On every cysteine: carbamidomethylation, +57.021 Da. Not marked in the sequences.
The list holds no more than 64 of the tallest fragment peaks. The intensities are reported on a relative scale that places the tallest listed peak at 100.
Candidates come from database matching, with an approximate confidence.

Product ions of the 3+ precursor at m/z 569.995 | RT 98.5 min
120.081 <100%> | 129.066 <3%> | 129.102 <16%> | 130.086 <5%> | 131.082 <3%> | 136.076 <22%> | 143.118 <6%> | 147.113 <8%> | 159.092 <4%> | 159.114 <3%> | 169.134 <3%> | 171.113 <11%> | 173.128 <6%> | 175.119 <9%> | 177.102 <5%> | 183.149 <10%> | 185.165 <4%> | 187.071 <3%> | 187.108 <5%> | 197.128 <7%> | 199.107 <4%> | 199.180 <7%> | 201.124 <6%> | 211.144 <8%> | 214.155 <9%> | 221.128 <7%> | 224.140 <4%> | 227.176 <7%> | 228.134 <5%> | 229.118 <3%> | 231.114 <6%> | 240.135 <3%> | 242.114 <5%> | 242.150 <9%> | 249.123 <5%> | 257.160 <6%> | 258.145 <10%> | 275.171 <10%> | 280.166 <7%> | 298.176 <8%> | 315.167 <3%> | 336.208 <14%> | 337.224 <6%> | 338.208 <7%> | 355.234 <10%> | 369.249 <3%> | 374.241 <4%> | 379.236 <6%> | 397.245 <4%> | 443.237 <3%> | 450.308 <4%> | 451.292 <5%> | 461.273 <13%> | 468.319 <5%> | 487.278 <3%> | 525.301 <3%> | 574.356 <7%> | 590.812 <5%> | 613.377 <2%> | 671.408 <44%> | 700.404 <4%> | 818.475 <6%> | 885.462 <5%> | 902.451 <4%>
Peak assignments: 147.113: y1 +K; 275.171: y2 +Q; 374.241: y3 +V; 461.273: y4 +S; 574.356: y5 +L; 671.408: y6 +P; 336.208: y6 2+; 818.475: y7 +F; 242.150: b2 +QI; 355.234: b3 +L; 468.319: b4 +L; 129.102: y1-H2O; 130.086: y1-NH3; 257.160: y2-H2O; 258.145: y2-NH3; 224.140: b2-H2O; 337.224: b3-H2O; 338.208: b3-NH3; 450.308: b4-H2O; 451.292: b4-NH3; 613.377: b5-H2O; 700.404: b6-H2O; 214.155: a2; 159.114: int. SV-CO; 173.128: int. LS-CO; 183.149: int. PL-CO; 187.108: int. SV; 199.180: int. IL-CO; 201.124: int. LS; 211.144: int. PL; 221.128: int. TF-CO; 227.176: int. IL; 228.134: int. VQ; 231.114: int. TF-H2O; 249.123: int. TF; 280.166: int. PLS-H2O; 298.176: int. PLS; 315.167: int. SVQ; 397.245: int. PLSV; 525.301: int. PLSVQ; 120.081: immonium F; 136.076: immonium Y
Interpretation: QILLYSATFPLSVQK (confidence 99%)
Chemical formula: C81H130N18O22
Calculated monoisotopic mass: 1706.9607 Da
Explained intensity: 81%
Bonds covered: 10 of 14
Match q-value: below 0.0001
Protein: Probable ATP-dependent RNA helicase DDX6 (DDX6, P26196)
Location: 272-286
Protein's organism: Homo sapiens
Order taken from the database: Q1-I2, Y5-T8

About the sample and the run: Taxon: Homo sapiens. Sample details: strain: RT-112; material: cultured cells; genotype: empty vector control; health: urothelial carcinoma; medium: DMEM GlutaMAX with 10% fetal calf serum. Enzymatic digestion was performed using trypsin. Mass spectrometer Q Exactive, fragmentation HCD.